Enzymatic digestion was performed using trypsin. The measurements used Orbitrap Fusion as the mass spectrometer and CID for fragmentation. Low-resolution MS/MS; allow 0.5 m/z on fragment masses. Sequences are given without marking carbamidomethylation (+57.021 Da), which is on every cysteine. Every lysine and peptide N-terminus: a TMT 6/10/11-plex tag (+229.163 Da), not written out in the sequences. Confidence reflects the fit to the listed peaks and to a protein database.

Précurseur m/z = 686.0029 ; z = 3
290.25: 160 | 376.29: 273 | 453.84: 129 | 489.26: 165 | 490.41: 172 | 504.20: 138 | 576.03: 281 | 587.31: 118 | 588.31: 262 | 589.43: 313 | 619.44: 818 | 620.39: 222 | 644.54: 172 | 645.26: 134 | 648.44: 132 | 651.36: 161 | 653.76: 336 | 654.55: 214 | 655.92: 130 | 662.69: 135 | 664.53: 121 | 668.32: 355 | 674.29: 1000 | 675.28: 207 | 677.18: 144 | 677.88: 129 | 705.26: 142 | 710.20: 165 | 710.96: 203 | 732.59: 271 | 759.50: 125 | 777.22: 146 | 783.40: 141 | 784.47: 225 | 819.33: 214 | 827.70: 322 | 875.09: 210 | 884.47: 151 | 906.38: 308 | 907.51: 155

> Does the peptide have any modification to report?
The answer is no.

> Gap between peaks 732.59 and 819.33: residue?
The observed gap, 86.74, agrees with the residue mass of serine (S), 87.03.

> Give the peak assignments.
290.25 [y2+] | 504.20 [y4+] | 732.59 [y6+] | 819.33 [y7+] | 490.41 [b2+] | 777.22 [b12++] | 827.70 [b13++] | 759.50 [b5-H2O+] | 653.76 [b10-H2O++] | 875.09 [b14-H2O++] | 576.03 [y10++ or b8++] | 906.38 [y8+ or b6+]

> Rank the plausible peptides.
LFEASEDESSLDTLDR
Certainty: 99%

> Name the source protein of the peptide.
Calpain catalytic domain-containing protein (PAPYR_2331, A0ABQ8UQ48), residues 103 to 118.

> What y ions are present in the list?
y2, y4, y6 and y7.